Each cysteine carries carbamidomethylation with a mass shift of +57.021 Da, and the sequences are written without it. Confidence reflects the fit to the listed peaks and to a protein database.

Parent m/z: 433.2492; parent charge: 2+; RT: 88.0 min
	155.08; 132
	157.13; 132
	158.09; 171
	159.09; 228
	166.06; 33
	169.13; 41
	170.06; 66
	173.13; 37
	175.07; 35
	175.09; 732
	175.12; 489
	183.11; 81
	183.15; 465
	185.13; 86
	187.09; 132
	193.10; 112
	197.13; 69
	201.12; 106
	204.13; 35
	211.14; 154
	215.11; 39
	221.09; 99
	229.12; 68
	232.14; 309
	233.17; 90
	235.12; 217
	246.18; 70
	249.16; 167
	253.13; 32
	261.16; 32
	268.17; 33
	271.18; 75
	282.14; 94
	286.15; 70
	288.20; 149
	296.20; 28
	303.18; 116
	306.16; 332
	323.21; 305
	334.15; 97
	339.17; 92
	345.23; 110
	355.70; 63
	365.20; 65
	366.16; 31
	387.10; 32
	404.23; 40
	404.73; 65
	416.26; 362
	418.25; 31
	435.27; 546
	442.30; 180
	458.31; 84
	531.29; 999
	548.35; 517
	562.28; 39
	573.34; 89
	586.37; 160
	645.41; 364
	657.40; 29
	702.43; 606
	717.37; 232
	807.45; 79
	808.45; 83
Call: YGPLFIR (0.99)
Modifications: none | Theoretical neutral mass: 864.4858 Da | Error: -2.2 ppm | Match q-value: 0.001
Peak annotations:
	155.08; 132 <?>
	157.13; 132 <?>
	158.09; 171 <y1-NH3>
	159.09; 228 <?>
	166.06; 33 <?>
	169.13; 41 <?>
	170.06; 66 <?>
	173.13; 37 <?>
	175.07; 35 <?>
	175.09; 732 <?>
	175.12; 489 <y1>
	183.11; 81 <?>
	183.15; 465 <?>
	185.13; 86 <?>
	187.09; 132 <?>
	193.10; 112 <a2>
	197.13; 69 <?>
	201.12; 106 <?>
	204.13; 35 <?>
	211.14; 154 <?>
	215.11; 39 <?>
	221.09; 99 <b2>
	229.12; 68 <?>
	232.14; 309 <?>
	233.17; 90 <?>
	235.12; 217 <?>
	246.18; 70 <?>
	249.16; 167 <?>
	253.13; 32 <?>
	261.16; 32 <?>
	268.17; 33 <GPL internal>
	271.18; 75 <y2-NH3>
	282.14; 94 <?>
	286.15; 70 <?>
	288.20; 149 <y2>
	296.20; 28 <?>
	303.18; 116 <?>
	306.16; 332 <?>
	323.21; 305 <y5++>
	334.15; 97 <?>
	339.17; 92 <?>
	345.23; 110 <?>
	355.70; 63 <?>
	365.20; 65 <?>
	366.16; 31 <?>
	387.10; 32 <?>
	404.23; 40 <?>
	404.73; 65 <?>
	416.26; 362 <?>
	418.25; 31 <y3-NH3>
	435.27; 546 <y3>
	442.30; 180 <?>
	458.31; 84 <?>
	531.29; 999 <?>
	548.35; 517 <y4>
	562.28; 39 <?>
	573.34; 89 <?>
	586.37; 160 <?>
	645.41; 364 <y5>
	657.40; 29 <?>
	702.43; 606 <y6>
	717.37; 232 <?>
	807.45; 79 <?>
	808.45; 83 <?>

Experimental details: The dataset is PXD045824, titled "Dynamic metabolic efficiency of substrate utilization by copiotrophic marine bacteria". The study's record names Alteromonas macleodii and Ruegeria pomeroyi DSS-3. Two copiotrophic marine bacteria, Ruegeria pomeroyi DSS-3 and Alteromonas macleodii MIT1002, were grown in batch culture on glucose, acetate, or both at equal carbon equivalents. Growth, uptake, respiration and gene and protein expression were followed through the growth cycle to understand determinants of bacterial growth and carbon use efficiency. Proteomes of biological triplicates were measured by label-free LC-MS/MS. Experimental condition: strain: DSS-3; material: cells; medium: acetate. Peptides were generated by digestion with trypsin. The mass spectrometer was Orbitrap Fusion.